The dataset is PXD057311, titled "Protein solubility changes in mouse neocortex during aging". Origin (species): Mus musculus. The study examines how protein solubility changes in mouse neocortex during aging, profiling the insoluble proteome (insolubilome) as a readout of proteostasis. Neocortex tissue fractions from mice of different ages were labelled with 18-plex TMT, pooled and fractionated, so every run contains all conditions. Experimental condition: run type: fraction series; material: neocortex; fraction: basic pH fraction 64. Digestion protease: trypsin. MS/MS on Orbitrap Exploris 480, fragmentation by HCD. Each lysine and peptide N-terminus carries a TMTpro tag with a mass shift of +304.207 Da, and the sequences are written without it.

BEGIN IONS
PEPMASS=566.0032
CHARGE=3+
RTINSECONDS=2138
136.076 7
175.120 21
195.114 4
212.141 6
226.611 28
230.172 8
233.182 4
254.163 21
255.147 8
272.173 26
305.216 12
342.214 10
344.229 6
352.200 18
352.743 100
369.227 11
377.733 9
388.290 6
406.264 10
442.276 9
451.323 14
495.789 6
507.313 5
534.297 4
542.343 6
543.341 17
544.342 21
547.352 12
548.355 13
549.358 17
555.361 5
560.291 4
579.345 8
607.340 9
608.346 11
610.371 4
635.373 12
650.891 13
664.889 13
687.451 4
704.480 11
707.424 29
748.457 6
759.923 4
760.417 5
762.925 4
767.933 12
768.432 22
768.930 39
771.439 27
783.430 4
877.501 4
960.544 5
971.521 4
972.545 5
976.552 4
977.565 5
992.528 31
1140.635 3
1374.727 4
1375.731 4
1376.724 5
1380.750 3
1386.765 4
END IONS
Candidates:
#1 TTQIEDPRK (almost certain)
Modifications: only the fixed ones
Elemental formula: C61[13C]14H128N16[15N]4O23
Error: +3.9 ppm
Explained intensity: 28%
Organism: Mus musculus
Marked peaks:
y1	451.323
y3	704.480
y3++	352.743
b1	406.264
b2	507.313
b3	635.373
b4	748.457
b5	877.501
b6	992.528
y3-NH3	687.451
y3-NH3++	344.229
whole tag	305.216
Further peaks fit a co-eluting peptide: TNSLNRPGALPPR/3 at m/z 566.34, with y1 175.120, y2 272.173, y3 369.227, b3 607.340, y6 610.371, y7 707.424, y9 977.565